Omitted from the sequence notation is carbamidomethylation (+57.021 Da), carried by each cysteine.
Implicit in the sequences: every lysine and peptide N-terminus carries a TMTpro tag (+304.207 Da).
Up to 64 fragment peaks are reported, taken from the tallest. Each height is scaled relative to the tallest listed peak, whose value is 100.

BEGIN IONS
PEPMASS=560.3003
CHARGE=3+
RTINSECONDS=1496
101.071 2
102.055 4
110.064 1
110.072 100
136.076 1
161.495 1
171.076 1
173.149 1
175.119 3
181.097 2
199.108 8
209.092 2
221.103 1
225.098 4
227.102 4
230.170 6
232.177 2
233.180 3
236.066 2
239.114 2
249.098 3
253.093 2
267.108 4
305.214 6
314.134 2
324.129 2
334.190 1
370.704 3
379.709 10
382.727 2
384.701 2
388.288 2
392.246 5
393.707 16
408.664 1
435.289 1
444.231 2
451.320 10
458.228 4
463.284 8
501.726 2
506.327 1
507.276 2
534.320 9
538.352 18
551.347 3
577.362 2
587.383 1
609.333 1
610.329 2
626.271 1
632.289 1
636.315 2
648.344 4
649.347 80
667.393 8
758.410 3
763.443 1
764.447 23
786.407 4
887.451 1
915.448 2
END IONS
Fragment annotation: y1 = 451.320, y2 = 538.352, y3 = 667.393, y4 = 764.447, y4++ = 382.727, b1 = 392.246, b2 = 463.284, b3 = 534.320, b4 = 649.347, b5 = 786.407, b5++ = 393.707, b6 = 915.448, b6++ = 458.228, b5-H2O++ = 384.701, a2 = 435.289, a3 = 506.327, a5 = 758.410, a6 = 887.451, int. EP-CO = 199.108, int. EP-H2O = 209.092, int. DH-CO = 225.098, int. EP = 227.102, int. HE-CO = 239.114, int. HE-H2O = 249.098, int. DH = 253.093, int. HE = 267.108, int. PES = 314.134, int. ADH = 324.129, Imm-E = 102.055, Imm-H = 110.072, tag ion = 305.214
Call: SAADHEPESK, confident, 99%
Modifications: only the fixed ones
Molecular formula: C59[13C]14H117N15[15N]4O25
Theoretical neutral mass: 1677.8819 Da
Intensity explained: 83%
Backbone bonds with an ion: 9 of 9
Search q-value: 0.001
Source protein: Secernin-1 (SCRN1, Q12765)
Position in protein: 42-51
Taxon: Homo sapiens

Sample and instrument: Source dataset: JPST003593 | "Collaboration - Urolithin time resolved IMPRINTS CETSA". organism=Homo sapiens. Sample details: strain: HEK293; material: cells; fraction: 2. Proteins were proteolysed with trypsin. The mass spectrometer used was Q Exactive, with HCD as the fragmentation method.